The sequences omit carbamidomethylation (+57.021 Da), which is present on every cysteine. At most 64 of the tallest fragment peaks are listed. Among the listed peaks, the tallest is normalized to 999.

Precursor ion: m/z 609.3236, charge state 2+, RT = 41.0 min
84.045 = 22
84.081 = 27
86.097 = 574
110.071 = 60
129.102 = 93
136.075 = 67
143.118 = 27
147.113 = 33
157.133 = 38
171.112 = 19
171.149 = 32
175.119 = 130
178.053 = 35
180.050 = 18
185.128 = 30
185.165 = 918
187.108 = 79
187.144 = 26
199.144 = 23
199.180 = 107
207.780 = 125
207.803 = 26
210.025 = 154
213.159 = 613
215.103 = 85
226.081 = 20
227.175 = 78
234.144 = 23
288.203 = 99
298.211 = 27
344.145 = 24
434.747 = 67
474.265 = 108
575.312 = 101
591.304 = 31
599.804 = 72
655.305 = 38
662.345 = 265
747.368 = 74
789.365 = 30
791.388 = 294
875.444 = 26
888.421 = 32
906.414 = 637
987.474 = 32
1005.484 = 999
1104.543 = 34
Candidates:
1) LVVDESTGELR - 99%
PTMs: none
Precursor mass error: +2.2 ppm
Backbone bonds with an ion: 9 of 10
Source protein: Leucine--tRNA ligase (leuS, A0A9R0P7W3)
Protein's organism: Amycolatopsis mediterranei
Neutral mass: 1216.633 Da
Ion assignments:
84.045 = 22 <E-H2O immonium>
84.081 = 27 <none>
86.097 = 574 <L/I immonium>
110.071 = 60 <none>
129.102 = 93 <none>
136.075 = 67 <none>
143.118 = 27 <none>
147.113 = 33 <none>
157.133 = 38 <none>
171.112 = 19 <none>
171.149 = 32 <internal-VV-CO>
175.119 = 130 <y1>
178.053 = 35 <none>
180.050 = 18 <none>
185.128 = 30 <none>
185.165 = 918 <a2>
187.108 = 79 <internal-VD-CO>
187.144 = 26 <none>
199.144 = 23 <internal-VV>
199.180 = 107 <none>
207.780 = 125 <none>
207.803 = 26 <none>
210.025 = 154 <none>
213.159 = 613 <b2>
215.103 = 85 <internal-VD>
226.081 = 20 <none>
227.175 = 78 <none>
234.144 = 23 <none>
288.203 = 99 <y2>
298.211 = 27 <none>
344.145 = 24 <internal-VDE>
434.747 = 67 <none>
474.265 = 108 <y4>
575.312 = 101 <y5>
591.304 = 31 <none>
599.804 = 72 <none>
655.305 = 38 <none>
662.345 = 265 <y6>
747.368 = 74 <none>
789.365 = 30 <none>
791.388 = 294 <y7>
875.444 = 26 <none>
888.421 = 32 <none>
906.414 = 637 <y8>
987.474 = 32 <y9-H2O>
1005.484 = 999 <y9>
1104.543 = 34 <y10>

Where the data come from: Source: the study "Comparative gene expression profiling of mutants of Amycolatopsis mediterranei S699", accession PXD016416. In terms of species, the sample is from Amycolatopsis mediterranei S699. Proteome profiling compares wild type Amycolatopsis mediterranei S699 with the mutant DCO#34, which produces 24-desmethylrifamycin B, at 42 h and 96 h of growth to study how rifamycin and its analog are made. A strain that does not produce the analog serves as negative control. Recorded for this sample: material: cells. The digest was prepared with trypsin. Analysis was carried out on Q Exactive.